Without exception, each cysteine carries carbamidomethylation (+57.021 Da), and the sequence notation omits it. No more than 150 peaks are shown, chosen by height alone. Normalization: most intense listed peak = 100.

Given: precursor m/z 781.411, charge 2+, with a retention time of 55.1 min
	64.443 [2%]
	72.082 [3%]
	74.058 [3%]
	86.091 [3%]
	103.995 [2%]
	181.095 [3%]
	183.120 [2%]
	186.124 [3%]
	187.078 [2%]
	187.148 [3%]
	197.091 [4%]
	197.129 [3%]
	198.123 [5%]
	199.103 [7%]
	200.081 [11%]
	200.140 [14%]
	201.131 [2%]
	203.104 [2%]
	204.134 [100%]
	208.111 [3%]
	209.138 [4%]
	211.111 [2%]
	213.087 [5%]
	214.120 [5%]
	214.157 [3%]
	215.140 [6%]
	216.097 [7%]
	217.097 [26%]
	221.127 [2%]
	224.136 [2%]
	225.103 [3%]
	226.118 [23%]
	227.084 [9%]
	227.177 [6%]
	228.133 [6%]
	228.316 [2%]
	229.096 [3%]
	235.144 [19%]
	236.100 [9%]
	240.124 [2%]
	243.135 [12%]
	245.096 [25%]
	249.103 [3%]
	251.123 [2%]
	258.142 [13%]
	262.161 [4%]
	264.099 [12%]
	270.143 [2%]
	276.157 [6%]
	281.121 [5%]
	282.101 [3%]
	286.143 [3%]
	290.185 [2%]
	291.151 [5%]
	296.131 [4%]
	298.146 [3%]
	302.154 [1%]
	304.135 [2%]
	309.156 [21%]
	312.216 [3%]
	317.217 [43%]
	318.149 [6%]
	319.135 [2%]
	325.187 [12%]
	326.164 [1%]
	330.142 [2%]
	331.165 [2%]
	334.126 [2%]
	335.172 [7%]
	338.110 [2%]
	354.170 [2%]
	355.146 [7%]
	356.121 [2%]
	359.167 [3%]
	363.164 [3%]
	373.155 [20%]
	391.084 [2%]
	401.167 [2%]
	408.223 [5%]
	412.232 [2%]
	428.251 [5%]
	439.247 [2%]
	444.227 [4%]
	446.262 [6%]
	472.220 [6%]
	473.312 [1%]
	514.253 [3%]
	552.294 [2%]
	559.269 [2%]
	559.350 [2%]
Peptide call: M(+15.99)PQVSTETLLEIGK
Confidence: 99%
Mods: oxidation on M1
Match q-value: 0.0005
Observed mass: 1560.807 Da
Order not shown by the fragments: M1-P2, S5-L9, G13-K14
Peak annotations:
ion	m/z
y2	204.13
y3	317.22
y4	446.26
y5	559.35
b2	245.10
b3	373.16
b4	472.22
y2-H2O	186.12
y4-H2O	428.25
b2-CH4SO	181.10
b2-H2O	227.08
b3-CH4SO	309.16
b3-H2O	355.15
b4-CH4SO	408.22
a4	444.23
internal TL-H2O	197.13
internal PQ-CO	198.12
internal QV-CO	200.14
internal TL	215.14
internal PQ	226.12
internal LL	227.18
internal QV	228.13
internal LE	243.14
internal PQV	325.19
imm. V	72.08

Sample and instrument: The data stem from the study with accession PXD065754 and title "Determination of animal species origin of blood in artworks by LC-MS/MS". Sample conditions: extract: tryptic peptide digest. enzyme=trypsin. Spectra from timsTOF HT.